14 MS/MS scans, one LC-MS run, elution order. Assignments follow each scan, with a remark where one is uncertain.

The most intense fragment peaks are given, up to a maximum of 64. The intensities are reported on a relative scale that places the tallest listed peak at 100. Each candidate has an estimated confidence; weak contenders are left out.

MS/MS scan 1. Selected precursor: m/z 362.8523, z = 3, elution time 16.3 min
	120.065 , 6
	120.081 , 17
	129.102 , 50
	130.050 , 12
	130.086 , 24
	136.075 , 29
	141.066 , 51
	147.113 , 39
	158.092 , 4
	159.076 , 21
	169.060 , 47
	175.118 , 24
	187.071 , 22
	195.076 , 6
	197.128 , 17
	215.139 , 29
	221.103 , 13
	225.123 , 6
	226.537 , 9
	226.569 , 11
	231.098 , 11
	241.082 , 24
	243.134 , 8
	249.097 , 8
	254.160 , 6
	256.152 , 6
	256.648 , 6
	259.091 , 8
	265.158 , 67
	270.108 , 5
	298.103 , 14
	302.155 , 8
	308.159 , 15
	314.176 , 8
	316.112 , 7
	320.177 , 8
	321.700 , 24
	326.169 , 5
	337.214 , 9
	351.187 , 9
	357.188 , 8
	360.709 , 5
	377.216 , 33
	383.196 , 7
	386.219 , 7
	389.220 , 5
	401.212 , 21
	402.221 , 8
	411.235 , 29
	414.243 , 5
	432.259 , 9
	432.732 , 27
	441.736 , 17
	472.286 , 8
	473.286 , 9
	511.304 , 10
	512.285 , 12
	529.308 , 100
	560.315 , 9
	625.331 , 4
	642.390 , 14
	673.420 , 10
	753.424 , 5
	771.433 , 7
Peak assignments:
147.113 → y1 +K
432.259 → y3 +RE
529.308 → y4 +P
265.158 → y4²⁺
642.390 → y5 +L
321.700 → y5²⁺
771.433 → y6 +E
386.219 → y6²⁺
187.071 → b2 +EG
316.112 → b3 +E
129.102 → y1-H2O
130.086 → y1-NH3
414.243 → y3-H2O
511.304 → y4-H2O
512.285 → y4-NH3
256.152 → y4-H2O²⁺
256.648 → y4-NH3²⁺
753.424 → y6-H2O
377.216 → y6-H2O²⁺
441.736 → y7-H2O²⁺
169.060 → b2-H2O
298.103 → b3-H2O
159.076 → a2
215.139 → int. EL-CO
225.123 → int. EL-H2O
231.098 → int. EE-CO
241.082 → int. EE-H2O
243.134 → int. EL
254.160 → int. PR
259.091 → int. EE
Leading candidate: EGEELPREK 99%

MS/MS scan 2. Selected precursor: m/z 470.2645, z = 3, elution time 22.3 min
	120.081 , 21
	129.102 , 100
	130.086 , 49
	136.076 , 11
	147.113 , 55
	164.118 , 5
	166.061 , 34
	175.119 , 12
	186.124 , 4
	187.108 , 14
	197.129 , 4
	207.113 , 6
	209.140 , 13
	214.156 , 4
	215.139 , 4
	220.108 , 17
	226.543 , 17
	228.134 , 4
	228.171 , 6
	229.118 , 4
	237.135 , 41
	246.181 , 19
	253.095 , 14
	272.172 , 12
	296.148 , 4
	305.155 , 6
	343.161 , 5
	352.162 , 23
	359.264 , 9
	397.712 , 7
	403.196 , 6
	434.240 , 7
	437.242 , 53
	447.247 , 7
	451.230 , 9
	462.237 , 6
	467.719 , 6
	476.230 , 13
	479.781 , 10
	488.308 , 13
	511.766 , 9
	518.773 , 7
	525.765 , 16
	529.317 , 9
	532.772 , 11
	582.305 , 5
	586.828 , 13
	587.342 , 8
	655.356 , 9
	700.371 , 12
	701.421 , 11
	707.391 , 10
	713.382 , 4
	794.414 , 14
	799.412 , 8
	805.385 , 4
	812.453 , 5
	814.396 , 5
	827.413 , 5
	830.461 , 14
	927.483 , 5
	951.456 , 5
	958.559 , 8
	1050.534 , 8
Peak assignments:
147.113 → y1 +K
246.181 → y2 +V
359.264 → y3 +I
488.308 → y4 +E
701.421 → y6 +NV
830.461 → y7 +E
958.559 → y8 +K
479.781 → y8²⁺
529.317 → y9²⁺ +V
586.828 → y10²⁺ +D
655.356 → y11²⁺ +H
437.242 → y11³⁺
237.135 → b2 +VH
352.162 → b3 +D
451.230 → b4 +V
525.765 → b9²⁺
582.305 → b10²⁺ +I
129.102 → y1-H2O
130.086 → y1-NH3
228.171 → y2-H2O
812.453 → y7-H2O
805.385 → b7-NH3
403.196 → b7-NH3²⁺
209.140 → a2
229.118 → int. VE
253.095 → int. HD
343.161 → int. ENV
Leading candidate: VHDVKENVEIVK 99%

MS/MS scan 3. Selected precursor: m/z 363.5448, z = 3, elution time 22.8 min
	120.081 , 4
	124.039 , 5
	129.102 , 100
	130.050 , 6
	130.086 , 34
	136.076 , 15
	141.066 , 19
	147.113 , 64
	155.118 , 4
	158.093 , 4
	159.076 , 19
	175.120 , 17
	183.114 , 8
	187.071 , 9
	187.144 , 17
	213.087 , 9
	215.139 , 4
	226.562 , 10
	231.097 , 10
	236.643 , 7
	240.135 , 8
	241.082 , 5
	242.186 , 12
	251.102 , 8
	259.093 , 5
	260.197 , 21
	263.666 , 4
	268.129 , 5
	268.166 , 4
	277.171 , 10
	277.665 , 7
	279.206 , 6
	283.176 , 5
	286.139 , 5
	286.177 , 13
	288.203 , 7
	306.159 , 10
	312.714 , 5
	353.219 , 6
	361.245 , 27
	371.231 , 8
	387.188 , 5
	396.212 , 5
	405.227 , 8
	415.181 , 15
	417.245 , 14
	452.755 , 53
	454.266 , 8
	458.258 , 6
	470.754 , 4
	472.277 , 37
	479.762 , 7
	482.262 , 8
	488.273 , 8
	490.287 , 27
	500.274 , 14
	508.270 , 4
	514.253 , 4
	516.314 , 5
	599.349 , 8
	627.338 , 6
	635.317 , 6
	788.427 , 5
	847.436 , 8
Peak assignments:
147.113 → y1 +K
260.197 → y2 +L
361.245 → y3 +T
490.287 → y4 +E
847.436 → y7 +EEV
488.273 → y8²⁺ +K
242.186 → b2 +LK
371.231 → b3 +E
500.274 → b4 +E
129.102 → y1-H2O
130.086 → y1-NH3
472.277 → y4-H2O
236.643 → y4-H2O²⁺
286.177 → y5-H2O²⁺
479.762 → y8-NH3²⁺
353.219 → b3-H2O
482.262 → b4-H2O
387.188 → int. KEE
Leading candidate: LKEEVETLK 99%

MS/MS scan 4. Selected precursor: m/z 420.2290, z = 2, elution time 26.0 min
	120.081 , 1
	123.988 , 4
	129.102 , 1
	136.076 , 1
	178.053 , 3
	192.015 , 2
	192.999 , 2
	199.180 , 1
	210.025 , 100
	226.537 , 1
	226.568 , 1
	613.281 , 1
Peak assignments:
613.281 → y5
129.102 → y1-H2O
199.180 → a2
136.076 → imm(Y)
Leading candidate: LLSESYK 60%; alternatively anything else 40%

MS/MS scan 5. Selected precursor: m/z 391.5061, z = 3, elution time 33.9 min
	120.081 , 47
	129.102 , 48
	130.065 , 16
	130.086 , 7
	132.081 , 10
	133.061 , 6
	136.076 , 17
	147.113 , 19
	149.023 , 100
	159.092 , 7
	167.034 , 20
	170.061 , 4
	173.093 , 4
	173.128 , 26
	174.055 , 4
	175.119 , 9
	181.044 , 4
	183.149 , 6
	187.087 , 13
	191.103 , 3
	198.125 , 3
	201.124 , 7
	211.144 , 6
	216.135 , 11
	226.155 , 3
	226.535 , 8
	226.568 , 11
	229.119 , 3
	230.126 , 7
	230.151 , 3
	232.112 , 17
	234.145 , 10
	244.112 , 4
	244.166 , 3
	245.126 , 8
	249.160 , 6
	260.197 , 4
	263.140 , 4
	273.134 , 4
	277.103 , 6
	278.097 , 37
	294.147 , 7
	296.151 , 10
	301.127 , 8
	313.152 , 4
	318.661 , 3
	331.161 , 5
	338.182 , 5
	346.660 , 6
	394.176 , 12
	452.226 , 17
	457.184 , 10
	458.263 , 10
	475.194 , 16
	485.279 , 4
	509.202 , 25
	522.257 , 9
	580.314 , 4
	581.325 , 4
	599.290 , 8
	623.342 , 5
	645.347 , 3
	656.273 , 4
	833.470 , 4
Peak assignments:
147.113 → y1 +K
234.145 → y2 +S
394.176 → y3 +C[+57.0215]
509.202 → y4 +D
656.273 → y5 +F
216.135 → b2 +SK
331.161 → b3 +D
129.102 → y1-H2O
130.086 → y1-NH3
198.125 → b2-H2O
313.152 → b3-H2O
120.081 → imm(F)
159.092 → imm(W)
Leading candidate: SKDWFDC[+57.0215]SK 99%

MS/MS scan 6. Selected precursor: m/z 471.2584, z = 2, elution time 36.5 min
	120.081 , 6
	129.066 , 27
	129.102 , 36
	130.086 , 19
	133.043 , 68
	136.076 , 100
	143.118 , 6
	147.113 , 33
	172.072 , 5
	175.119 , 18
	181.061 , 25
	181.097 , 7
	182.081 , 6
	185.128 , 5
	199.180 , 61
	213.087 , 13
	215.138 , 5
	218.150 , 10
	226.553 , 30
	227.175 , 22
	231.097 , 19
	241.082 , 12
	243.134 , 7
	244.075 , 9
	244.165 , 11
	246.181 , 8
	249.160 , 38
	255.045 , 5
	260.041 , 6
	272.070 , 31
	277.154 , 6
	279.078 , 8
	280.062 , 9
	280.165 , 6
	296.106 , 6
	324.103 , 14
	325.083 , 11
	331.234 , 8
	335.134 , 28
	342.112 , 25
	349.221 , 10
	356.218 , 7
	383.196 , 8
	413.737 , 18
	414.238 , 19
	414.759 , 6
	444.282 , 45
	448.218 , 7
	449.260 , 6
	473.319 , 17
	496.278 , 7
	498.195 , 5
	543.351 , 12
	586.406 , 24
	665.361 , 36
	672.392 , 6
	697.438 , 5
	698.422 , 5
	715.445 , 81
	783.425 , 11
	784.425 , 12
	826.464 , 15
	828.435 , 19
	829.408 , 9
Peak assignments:
147.113 → y1 +K
218.150 → y2 +A
331.234 → y3 +I
665.361 → y6 +GNY
277.154 → b2 +LY
448.218 → b4 +GN
129.102 → y1-H2O
130.086 → y1-NH3
249.160 → a2
335.134 → int. YGN
498.195 → int. YGNY
136.076 → imm(Y)
Leading candidate: LYGNYIAK 99%
Likely also present: LIELAVKR (2+, m/z 471.31): y1 175.119, b2 227.175, b3 356.218, y4 473.319, y5 586.406, y6 715.445

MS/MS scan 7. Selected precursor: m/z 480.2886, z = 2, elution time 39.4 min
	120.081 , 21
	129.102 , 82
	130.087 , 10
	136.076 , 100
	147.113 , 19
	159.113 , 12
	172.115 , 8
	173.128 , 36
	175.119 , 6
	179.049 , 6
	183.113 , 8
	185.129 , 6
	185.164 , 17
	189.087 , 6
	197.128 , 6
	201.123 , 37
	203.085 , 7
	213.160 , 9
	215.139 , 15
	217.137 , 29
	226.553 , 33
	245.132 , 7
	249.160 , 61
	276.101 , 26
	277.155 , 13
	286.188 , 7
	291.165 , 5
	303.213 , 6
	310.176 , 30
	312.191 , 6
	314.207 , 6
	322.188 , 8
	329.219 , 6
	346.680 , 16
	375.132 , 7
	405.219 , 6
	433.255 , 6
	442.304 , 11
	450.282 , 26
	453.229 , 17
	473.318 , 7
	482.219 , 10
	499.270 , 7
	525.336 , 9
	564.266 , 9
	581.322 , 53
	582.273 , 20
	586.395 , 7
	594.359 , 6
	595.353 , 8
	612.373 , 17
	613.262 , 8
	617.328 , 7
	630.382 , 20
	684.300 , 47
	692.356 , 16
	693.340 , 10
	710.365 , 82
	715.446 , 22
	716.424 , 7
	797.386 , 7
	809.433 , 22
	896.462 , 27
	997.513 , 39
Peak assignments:
147.113 → y1 +K
303.213 → y2 +R
473.318 → y4 +LG
715.446 → y6 +EI
245.132 → b2 +MI
129.102 → y1-H2O
130.087 → y1-NH3
286.188 → y2-NH3
217.137 → a2
Leading candidate: MIEILGRK 90%
Likely also present: KTVITSVEMFRK (3+, m/z 480.27): b3 329.219, b4 442.304, y3 450.282, y4 581.322, b6 630.382, y5 710.365, y6 809.433, y7 896.462, y8 997.513

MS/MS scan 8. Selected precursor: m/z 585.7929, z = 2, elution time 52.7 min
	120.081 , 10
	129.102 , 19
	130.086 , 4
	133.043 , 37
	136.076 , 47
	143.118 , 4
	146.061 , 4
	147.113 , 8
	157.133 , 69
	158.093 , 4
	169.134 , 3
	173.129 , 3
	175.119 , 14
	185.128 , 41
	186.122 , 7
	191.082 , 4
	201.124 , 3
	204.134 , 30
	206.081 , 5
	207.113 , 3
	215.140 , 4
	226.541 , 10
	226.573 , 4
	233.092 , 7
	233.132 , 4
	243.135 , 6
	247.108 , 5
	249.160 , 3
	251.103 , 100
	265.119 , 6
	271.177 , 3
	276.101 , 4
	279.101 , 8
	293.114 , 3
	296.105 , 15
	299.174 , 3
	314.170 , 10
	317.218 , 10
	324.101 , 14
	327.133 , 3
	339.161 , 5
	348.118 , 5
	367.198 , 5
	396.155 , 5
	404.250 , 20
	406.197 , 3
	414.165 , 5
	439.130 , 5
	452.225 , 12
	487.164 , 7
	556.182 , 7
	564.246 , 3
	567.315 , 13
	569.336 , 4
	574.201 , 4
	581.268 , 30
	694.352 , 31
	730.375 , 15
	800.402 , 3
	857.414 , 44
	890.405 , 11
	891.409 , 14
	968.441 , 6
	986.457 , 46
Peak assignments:
175.119 → y1 +R
452.225 → y3 +NY
581.268 → y4 +E
694.352 → y5 +I
857.414 → y6 +Y
986.457 → y7 +E
185.128 → b2 +AL
314.170 → b3 +E
158.093 → y1-NH3
564.246 → y4-NH3
968.441 → y7-H2O
157.133 → a2
215.140 → int. LE-CO
243.135 → int. LE
265.119 → int. EY-CO
293.114 → int. EY
406.197 → int. LEY
136.076 → imm(Y)
Leading candidate: ALEYIENYR 99%

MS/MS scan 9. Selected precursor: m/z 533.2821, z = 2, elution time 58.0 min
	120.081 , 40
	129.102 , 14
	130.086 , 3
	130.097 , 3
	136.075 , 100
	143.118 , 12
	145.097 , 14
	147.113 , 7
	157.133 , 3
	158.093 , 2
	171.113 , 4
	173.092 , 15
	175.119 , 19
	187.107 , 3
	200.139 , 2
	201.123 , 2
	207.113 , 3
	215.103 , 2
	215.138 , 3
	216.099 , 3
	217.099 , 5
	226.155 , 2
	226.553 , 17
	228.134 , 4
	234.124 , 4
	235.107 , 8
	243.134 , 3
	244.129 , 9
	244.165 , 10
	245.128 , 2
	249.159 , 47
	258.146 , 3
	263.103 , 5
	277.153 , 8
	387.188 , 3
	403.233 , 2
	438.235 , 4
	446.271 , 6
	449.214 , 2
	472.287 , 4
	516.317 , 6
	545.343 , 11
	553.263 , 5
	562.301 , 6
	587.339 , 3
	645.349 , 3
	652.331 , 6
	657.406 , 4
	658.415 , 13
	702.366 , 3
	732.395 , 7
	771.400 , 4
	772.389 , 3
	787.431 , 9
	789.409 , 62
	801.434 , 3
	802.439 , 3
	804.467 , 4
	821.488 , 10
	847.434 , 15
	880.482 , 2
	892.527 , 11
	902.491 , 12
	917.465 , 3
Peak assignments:
175.119 → y1 +R
403.233 → y3 +ID
516.317 → y4 +L
645.349 → y5 +E
732.395 → y6 +S
789.409 → y7 +G
902.491 → y8 +L
277.153 → b2 +YL
158.093 → y1-NH3
771.400 → y7-H2O
772.389 → y7-NH3
249.159 → a2
143.118 → int. LG-CO
171.113 → int. LG
215.138 → int. EL-CO
243.134 → int. EL
258.146 → int. LGS
387.188 → int. LGSE
136.075 → imm(Y)
Leading candidate: YLGSELIDR 99%
Likely also present: TAAYIVAISR (2+, m/z 532.81): b2 173.092, b3 244.129, y4 446.271, y5 545.343, y7 821.488, y8 892.527

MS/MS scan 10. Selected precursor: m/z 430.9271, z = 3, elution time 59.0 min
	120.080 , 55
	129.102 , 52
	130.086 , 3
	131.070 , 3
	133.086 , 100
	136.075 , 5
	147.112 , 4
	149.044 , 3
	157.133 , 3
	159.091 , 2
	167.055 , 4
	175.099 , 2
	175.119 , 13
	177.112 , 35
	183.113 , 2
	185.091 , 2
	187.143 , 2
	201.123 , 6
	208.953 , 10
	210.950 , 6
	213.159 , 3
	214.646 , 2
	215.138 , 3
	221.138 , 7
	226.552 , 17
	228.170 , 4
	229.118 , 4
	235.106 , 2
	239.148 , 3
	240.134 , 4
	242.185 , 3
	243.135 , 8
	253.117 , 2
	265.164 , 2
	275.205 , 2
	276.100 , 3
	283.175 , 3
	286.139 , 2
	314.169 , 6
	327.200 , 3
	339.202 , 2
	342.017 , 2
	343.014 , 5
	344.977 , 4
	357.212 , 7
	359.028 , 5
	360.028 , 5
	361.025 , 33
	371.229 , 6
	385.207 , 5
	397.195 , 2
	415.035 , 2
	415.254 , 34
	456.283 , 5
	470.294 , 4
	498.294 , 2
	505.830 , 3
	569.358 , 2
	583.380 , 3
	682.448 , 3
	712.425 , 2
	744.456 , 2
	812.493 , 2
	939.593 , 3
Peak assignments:
253.117 → y2 +FS
228.170 → b2 +VK
357.212 → b3 +E
456.283 → b4 +V
569.358 → b5 +I
682.448 → b6 +L
939.593 → b8 +KE
470.294 → b8²⁺
235.106 → y2-H2O
339.202 → b3-H2O
120.080 → imm(F)
Leading candidate: VKEVILKEVFS 99%

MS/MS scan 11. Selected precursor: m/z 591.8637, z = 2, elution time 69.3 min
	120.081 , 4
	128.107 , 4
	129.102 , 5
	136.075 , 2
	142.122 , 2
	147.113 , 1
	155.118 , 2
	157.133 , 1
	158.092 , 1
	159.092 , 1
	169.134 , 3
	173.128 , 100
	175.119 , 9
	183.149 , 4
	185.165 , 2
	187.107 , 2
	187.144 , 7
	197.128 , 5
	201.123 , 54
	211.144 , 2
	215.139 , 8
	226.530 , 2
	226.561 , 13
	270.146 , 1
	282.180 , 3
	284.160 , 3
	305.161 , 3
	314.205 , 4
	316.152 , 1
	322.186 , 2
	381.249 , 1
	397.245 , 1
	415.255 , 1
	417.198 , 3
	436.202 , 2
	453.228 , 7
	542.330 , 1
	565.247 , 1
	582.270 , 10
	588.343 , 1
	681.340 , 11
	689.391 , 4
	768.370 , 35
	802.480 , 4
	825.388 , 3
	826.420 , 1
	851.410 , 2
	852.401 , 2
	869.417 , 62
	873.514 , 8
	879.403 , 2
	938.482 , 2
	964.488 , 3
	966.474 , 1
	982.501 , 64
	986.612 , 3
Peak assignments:
175.119 → y1 +R
588.343 → y5
689.391 → y6 +T
802.480 → y7 +I
873.514 → y8 +A
542.330 → y10²⁺ +PI
197.128 → b2 +VP
381.249 → b4 +IA
158.092 → y1-NH3
169.134 → a2
Leading candidate: VPIAITVNLSR 90%
Likely also present: TVITSVEMFR (2+, m/z 591.81): b2 201.123, b3 314.205, y2 322.186, b4 415.255, y3 453.228, y4 582.270, y5 681.340, y6 768.370, y7 869.417, y8 982.501

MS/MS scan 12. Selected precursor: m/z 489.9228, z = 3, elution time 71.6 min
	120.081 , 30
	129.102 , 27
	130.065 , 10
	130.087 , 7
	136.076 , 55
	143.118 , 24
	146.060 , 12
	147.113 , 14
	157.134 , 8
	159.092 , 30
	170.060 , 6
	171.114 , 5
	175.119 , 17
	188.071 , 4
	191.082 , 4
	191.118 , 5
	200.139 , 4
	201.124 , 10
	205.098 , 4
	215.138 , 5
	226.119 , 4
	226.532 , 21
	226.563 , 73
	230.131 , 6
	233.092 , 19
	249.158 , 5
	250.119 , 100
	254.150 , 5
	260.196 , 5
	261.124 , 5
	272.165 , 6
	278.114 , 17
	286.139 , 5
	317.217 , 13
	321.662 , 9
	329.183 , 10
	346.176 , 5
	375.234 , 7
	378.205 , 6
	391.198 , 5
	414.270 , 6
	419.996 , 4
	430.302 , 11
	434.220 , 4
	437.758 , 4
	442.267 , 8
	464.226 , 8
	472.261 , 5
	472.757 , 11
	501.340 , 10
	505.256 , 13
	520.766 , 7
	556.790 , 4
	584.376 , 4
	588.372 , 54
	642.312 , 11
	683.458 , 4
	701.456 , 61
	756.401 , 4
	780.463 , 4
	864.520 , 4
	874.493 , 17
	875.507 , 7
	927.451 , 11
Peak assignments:
175.119 → y1 +R
505.256 → y4 +GC[+57.0215]L
642.312 → y5 +H
321.662 → y5²⁺
378.205 → y6²⁺ +I
927.451 → y8 +GD
464.226 → y8²⁺
520.766 → y9²⁺ +I
171.114 → b2 +GL
143.118 → a2
159.092 → imm(W)
Leading candidate: GLWAIGDIHGC[+57.0215]LR 99%
Likely also present: NYLSALGIK (2+, m/z 489.78): y1 147.113, y2 260.196, b2 278.114, y3 317.217, b3 391.198, y4 430.302, y5 501.340, y6 588.372, y7 701.456, y8 864.520

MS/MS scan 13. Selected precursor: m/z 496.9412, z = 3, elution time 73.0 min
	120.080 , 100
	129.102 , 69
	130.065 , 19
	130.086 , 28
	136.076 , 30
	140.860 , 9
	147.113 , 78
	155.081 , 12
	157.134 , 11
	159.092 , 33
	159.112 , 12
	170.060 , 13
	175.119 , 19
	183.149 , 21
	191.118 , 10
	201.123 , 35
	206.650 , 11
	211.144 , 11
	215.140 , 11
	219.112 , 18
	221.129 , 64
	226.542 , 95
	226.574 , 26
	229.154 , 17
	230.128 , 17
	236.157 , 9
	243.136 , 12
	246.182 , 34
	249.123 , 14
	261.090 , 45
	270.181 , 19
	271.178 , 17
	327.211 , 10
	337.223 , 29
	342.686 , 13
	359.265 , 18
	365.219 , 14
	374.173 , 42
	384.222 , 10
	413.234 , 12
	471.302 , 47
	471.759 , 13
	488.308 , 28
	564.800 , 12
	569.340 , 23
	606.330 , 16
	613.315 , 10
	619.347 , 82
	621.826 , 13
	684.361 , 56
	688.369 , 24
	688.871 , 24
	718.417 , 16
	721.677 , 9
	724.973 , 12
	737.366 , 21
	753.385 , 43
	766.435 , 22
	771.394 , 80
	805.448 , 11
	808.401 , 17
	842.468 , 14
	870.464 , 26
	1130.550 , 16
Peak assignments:
147.113 → y1 +K
246.182 → y2 +V
359.265 → y3 +L
488.308 → y4 +E
619.347 → y5 +M
718.417 → y6 +V
805.448 → y7 +S
688.369 → y12²⁺
327.211 → b3 +LGR
569.340 → b5 +IE
684.361 → b6 +D
342.686 → b6²⁺
771.394 → b7 +S
870.464 → b8 +V
1130.550 → b10 +ME
129.102 → y1-H2O
130.086 → y1-NH3
229.154 → y2-NH3
753.385 → b7-H2O
613.315 → b11-H2O²⁺
842.468 → a8
374.173 → int. MEL
688.871 → y12²⁺ M+1
Leading candidate: LGRIEDSVMELVK 99%

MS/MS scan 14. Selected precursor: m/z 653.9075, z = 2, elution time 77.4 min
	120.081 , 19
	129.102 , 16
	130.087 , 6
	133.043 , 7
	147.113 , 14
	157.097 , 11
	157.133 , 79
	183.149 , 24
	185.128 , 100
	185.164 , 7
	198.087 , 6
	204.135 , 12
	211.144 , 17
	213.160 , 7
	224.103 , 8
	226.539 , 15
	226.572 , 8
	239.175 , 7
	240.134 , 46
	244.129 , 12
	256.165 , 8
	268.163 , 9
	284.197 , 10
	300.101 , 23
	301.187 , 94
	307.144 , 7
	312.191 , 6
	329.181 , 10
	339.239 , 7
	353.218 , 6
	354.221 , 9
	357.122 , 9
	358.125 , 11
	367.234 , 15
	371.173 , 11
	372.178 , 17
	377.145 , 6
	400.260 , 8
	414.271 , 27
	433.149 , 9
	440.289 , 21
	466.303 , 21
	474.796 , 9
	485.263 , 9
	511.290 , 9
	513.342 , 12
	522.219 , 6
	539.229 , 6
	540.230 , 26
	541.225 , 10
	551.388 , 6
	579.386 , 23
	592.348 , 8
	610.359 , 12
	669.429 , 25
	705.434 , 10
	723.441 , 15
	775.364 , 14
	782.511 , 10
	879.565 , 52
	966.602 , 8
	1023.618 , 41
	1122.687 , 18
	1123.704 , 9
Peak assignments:
147.113 → y1 +K
204.135 → y2 +G
301.187 → y3 +P
414.271 → y4 +L
513.342 → y5 +V
669.429 → y7 +GV
782.511 → y8 +I
879.565 → y9 +P
440.289 → y9²⁺
966.602 → y10 +S
1023.618 → y11 +G
1122.687 → y12 +V
185.128 → b2 +AL
284.197 → b3 +V
129.102 → y1-H2O
130.087 → y1-NH3
474.796 → y10-H2O²⁺
157.133 → a2
157.097 → int. VG
183.149 → int. PI-CO
185.164 → int. LV-CO
211.144 → int. PI
213.160 → int. LV
244.129 → int. VGS
256.165 → int. GVV
268.163 → int. PIG
367.234 → int. PIGV
466.303 → int. PIGVV
579.386 → int. PIGVVL
Leading candidate: ALVGSPIGVVLPGK 99%

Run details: organism=Fervidobacterium pennivorans DSM 9078. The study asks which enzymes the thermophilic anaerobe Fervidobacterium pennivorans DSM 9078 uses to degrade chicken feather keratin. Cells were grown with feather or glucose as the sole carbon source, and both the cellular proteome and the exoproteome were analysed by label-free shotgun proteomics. Cleavage enzyme: trypsin. Instrument used: Orbitrap Exploris 480.